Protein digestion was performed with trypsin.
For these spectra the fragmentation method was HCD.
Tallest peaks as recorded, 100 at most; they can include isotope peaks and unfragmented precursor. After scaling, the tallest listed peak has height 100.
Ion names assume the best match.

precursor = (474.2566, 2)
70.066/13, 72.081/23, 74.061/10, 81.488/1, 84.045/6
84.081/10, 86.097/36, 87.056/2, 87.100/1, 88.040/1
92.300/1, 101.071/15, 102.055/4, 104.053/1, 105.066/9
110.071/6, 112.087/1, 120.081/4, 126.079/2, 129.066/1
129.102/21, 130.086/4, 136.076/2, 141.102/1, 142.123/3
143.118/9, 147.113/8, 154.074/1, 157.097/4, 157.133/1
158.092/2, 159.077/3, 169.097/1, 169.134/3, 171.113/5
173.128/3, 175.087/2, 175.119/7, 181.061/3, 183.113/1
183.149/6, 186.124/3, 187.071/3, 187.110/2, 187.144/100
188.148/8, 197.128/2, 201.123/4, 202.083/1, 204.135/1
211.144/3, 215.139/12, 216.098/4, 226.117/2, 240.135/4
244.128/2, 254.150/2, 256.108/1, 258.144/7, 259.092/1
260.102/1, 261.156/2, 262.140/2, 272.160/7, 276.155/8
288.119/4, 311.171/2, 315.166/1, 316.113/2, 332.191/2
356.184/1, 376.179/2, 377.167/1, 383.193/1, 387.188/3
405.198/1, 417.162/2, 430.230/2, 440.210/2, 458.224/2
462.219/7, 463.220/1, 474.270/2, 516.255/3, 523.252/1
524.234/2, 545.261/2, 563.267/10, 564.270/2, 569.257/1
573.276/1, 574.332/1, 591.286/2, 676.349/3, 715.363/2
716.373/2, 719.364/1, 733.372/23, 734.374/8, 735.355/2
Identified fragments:
147.113	y1
276.155	y2
405.198	y3
462.219	y4
563.267	y5
676.349	y6
733.372	y7
215.139	b2
272.160	b3
129.102	y1-18
130.086	y1-17
258.144	y2-18
387.188	y3-18
545.261	y5-18
715.363	y7-18
197.128	b2-18
254.150	b3-18
74.061	a1
187.144	a2
143.118	LG-28 internal
159.077	TG internal
171.113	LG internal
187.071	GE internal
259.092	EE internal
288.119	TGE internal
316.113	GEE internal
417.162	TGEE internal
84.045	imm E-18
84.081	imm K-17
86.097	imm L/I
102.055	imm E
87.100	imm L/I iso1
188.148	a2 iso1
463.220	y4 iso1
564.270	y5 iso1
716.373	y7-18 iso1
734.374	y7 iso1
Putative peptide: TLGLTGEEK (prob. 0.99)
Mods: none; Elemental formula: C40H70N10O16; Monoisotopic mass: 946.4971 Da; Error: +1.6 ppm; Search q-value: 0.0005; Measured neutral mass: 946.499 Da; Order taken from the database: T1-L2